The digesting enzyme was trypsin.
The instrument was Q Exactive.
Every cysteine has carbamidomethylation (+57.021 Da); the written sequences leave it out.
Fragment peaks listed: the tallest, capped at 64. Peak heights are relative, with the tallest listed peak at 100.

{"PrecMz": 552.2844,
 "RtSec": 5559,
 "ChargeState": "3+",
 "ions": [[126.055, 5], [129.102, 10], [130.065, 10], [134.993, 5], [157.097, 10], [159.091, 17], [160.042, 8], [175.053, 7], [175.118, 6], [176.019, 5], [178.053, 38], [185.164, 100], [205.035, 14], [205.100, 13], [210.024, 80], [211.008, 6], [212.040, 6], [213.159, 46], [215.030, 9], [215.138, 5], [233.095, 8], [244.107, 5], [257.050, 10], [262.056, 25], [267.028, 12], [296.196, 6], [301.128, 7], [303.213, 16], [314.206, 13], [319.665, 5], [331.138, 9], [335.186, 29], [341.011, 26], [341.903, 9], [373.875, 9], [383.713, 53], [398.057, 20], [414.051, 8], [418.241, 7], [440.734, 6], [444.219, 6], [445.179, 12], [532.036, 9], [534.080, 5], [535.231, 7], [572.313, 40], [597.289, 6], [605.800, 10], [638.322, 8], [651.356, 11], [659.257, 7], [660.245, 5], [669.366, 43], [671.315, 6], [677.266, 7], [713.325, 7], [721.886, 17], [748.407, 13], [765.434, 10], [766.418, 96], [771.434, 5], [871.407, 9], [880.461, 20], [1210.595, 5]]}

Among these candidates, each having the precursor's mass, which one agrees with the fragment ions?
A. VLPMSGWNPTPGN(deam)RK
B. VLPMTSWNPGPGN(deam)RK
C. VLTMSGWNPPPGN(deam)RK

Answer: C (VLTMSGWNPPPGN(deam)RK). The b and y ions that match come to 4 for A, 4 for B and 14 for C.

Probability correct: 0.98
Marked peaks: 303.213 [y2], 418.241 [y3], 572.313 [y5], 669.366 [y6], 335.186 [y6++], 766.418 [y7], 383.713 [y7++], 880.461 [y8], 440.734 [y8++], 1210.595 [y11], 605.800 [y11++], 671.315 [y12++], 213.159 [b2], 314.206 [b3], 129.102 [y1-H2O], 597.289 [y11-NH3++], 713.325 [y13-NH3++], 296.196 [b3-H2O], 871.407 [b8-H2O], 185.164 [a2], 205.100 [internal TM-CO], 215.138 [internal LT], 233.095 [internal TM], 244.107 [internal GW], 301.128 [internal WN], 331.138 [internal SGW], 445.179 [internal SGWN], 159.091 [W immonium]